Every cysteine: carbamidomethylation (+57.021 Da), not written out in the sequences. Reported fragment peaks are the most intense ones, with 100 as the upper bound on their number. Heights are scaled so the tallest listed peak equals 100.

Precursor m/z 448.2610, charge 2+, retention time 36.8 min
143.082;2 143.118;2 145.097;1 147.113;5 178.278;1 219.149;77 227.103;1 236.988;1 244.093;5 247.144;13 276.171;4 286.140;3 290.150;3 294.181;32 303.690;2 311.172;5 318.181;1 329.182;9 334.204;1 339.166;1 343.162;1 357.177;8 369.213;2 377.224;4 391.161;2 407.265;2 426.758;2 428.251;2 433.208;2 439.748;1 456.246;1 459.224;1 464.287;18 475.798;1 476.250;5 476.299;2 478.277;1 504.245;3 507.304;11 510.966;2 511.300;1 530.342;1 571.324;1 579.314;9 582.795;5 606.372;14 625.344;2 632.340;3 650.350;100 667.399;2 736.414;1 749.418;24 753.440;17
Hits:
#1 [Carbamyl]-VFVGRFK	highly likely
Elemental formula: C43H66N12O9; Calculated monoisotopic mass: 894.5076 Da; Error: -0.1 ppm; Explained intensity: 23%; Cleavages seen: 5 of 6; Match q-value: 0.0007
Labelled peaks: y_1 +K at 147.11, y_2 +F at 294.18, y_4 +GR at 507.30, y_5 +V at 606.37, y_5++ at 303.69, y_6 +F at 753.44, y_6++ at 377.22, b_1 +[Carbamyl]-V at 143.08, b_2 +F at 290.15, y_2-H2O at 276.17, y_6-NH3 at 736.41, parent-NH3++ at 439.75

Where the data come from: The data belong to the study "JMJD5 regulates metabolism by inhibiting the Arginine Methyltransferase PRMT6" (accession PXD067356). The study covers Homo sapiens and Mus musculus. Sample details: genotype: JMJD5 catalytically dead mutant. Digestion protease: trypsin. Spectra were recorded on Orbitrap Fusion Lumos using HCD fragmentation.